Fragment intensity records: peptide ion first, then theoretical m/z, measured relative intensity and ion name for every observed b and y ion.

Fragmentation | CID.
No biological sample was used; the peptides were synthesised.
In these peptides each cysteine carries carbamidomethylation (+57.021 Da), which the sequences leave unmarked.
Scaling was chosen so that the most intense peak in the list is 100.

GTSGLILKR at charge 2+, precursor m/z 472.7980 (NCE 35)
```text
    159.076   4 = b2
    175.119   15 = y1
    246.108   1 = b3
    265.195   2 = y4^2
    303.130   18 = b4
    303.214   18 = y2
    321.737   5 = y5^2
    350.247   22 = y6^2
    393.763   100 = y7^2
    416.214   50 = b5
    416.298   50 = y3
    444.287   14 = y8^2
    529.298   67 = b6
    529.382   67 = y4
    642.382   18 = b7
    642.466   18 = y5
    699.488   27 = y6
    770.477   2 = b8
    786.520   32 = y7
```

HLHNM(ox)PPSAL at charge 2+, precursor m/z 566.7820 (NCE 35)
```text
    203.139   2 = y2
    251.150   5 = b2
    290.171   1 = y3
    325.147   2 = b5^2
    373.674   7 = b6^2
    387.224   8 = y4
    388.209   3 = b3
    422.200   8 = b7^2
    441.711   1 = y8^2
    465.716   32 = b8^2
    484.277   100 = y5
    498.253   1 = y9^2
    501.235   92 = b9^2
    502.252   6 = b4
    631.312   7 = y6
    649.287   78 = b5
    745.355   5 = y7
    746.340   6 = b6
    843.393   1 = b7
    882.414   5 = y8
    930.425   3 = b8
    995.498   2 = y9
    1001.462   3 = b9
```

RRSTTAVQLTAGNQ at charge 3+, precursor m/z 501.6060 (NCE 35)
```text
    147.076   3 = y1
    157.108   1 = b2^2
    251.148   1 = b4^2
    261.119   3 = y2
    313.210   1 = b2
    318.141   4 = y3
    337.191   2 = b6^2
    386.725   11 = b7^2
    389.178   5 = y4
    400.242   1 = b3
    450.754   21 = b8^2
    490.226   42 = y5
    501.289   1 = b4
    507.296   13 = b9^2
    557.820   38 = b10^2
    593.339   38 = b11^2
    602.337   1 = b5
    603.310   2 = y6
    621.849   20 = b12^2
    673.374   1 = b6
    678.871   100 = b13^2
    731.368   1 = y7
    772.442   1 = b7
    830.437   1 = y8
    900.501   1 = b8
    901.474   1 = y9
    1002.521   1 = y10
```

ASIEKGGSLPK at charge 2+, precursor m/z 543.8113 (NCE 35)
```text
    159.076   1 = b2
    244.166   76 = y2
    251.155   1 = y5^2
    265.153   1 = b5^2
    272.160   4 = b3
    322.174   1 = b7^2
    343.713   7 = y7^2
    357.250   6 = y3
    401.203   17 = b4
    408.235   11 = y8^2
    422.232   1 = b9^2
    444.282   9 = y4
    464.777   80 = y9^2
    470.759   2 = b10^2
    501.303   13 = y5
    508.293   60 = y10^2
    529.298   7 = b5
    558.325   100 = y6
    586.320   8 = b6
    643.341   5 = b7
    686.420   77 = y7
    730.373   6 = b8
    815.462   59 = y8
    843.457   64 = b9
    928.546   11 = y9
    940.510   4 = b10
    1015.578   1 = y10
```